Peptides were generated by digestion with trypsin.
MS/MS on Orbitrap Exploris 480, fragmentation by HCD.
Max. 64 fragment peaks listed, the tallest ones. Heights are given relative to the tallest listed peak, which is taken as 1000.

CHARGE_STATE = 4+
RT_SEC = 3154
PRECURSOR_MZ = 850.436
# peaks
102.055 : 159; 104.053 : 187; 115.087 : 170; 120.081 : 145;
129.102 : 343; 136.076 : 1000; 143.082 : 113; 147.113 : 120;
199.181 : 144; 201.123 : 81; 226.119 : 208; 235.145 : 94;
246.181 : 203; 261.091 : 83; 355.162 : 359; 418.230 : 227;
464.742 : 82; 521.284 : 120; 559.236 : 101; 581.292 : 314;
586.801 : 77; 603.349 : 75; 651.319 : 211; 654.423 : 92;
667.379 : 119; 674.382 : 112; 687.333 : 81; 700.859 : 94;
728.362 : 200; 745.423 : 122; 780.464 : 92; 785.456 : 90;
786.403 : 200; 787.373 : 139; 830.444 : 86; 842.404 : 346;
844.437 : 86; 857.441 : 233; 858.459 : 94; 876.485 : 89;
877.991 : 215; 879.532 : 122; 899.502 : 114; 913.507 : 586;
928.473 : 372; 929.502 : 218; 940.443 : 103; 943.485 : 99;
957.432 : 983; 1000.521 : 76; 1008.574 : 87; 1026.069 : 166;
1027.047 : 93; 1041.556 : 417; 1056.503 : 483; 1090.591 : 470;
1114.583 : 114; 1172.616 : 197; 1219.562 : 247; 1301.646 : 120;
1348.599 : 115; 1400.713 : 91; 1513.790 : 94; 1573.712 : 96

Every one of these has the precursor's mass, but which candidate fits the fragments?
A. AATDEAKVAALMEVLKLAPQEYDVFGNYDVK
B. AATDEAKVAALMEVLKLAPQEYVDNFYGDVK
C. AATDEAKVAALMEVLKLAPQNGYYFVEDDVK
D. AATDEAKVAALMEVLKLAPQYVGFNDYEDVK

AATDEAKVAALMEVLKLAPQEYVDNFYGDVK, option B.

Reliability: 0.99
Fragment matches: 136.076: Y immonium, 957.432: y8, 913.507: b18²⁺, 1056.503: y9, 1090.591: b21²⁺, 1041.556: b11, 928.473: b10, 355.162: internal PQE, 842.404: y7, 129.102: y1-H2O, 581.292: y5, 1219.562: y10, 857.441: b9, 418.230: y4, 877.991: b17²⁺, 651.319: b13²⁺, 226.119: b3-H2O, 246.181: y2, 728.362: y6, 786.403: b8, 104.053: M immonium, 115.087: a2, 1026.069: b20²⁺, 102.055: E immonium, 120.081: F immonium, 787.373: y13²⁺, 1301.646: b13, 147.113: y1, 521.284: b11²⁺, 1348.599: y11, 143.082: b2, 559.236: b6, 1573.712: y13, 1513.790: b15, 700.859: b14²⁺, 1400.713: b14, 261.091: internal ME, 464.742: b10²⁺, 687.333: b7, 586.801: b12²⁺